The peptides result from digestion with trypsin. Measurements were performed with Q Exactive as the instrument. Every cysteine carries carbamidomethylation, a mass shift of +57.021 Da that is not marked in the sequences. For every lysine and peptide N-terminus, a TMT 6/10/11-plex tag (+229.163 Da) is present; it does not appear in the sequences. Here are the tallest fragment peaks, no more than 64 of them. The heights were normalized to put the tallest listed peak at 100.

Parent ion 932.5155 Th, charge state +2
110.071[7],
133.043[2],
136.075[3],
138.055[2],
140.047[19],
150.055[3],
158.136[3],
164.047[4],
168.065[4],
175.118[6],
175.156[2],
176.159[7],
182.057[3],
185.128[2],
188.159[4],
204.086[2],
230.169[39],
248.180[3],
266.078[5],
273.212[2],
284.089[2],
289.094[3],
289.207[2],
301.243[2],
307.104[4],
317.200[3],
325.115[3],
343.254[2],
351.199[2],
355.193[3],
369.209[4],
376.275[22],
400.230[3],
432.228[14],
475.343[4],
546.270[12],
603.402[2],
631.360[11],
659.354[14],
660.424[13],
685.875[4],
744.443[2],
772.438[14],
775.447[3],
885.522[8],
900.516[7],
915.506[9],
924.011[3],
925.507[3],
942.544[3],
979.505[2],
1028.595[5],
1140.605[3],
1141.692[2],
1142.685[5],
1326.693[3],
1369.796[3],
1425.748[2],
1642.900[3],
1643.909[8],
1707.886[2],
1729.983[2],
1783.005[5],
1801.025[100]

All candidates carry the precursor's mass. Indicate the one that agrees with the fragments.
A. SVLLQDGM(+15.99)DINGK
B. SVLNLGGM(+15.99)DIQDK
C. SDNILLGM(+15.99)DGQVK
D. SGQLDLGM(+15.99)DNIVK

C, namely SDNILLGM(+15.99)DGQVK. A count of matched b and y ions gives 7 for A, 2 for B, 13 for C and 4 for D.

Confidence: confident, 99%
Matched peaks:
230.17 whole tag
289.21 a1
317.20 b1
376.28 y1
432.23 b2
475.34 y2
546.27 b3
603.40 y3
631.36 a4
659.35 b4
660.42 y4
744.44 a5
772.44 b5
775.45 y5
885.52 b6
900.52 p-CH4SO++
915.51 y7-CH4SO
942.54 b7
979.51 y7
1028.60 y8-CH4SO
1140.61 b9-CH4SO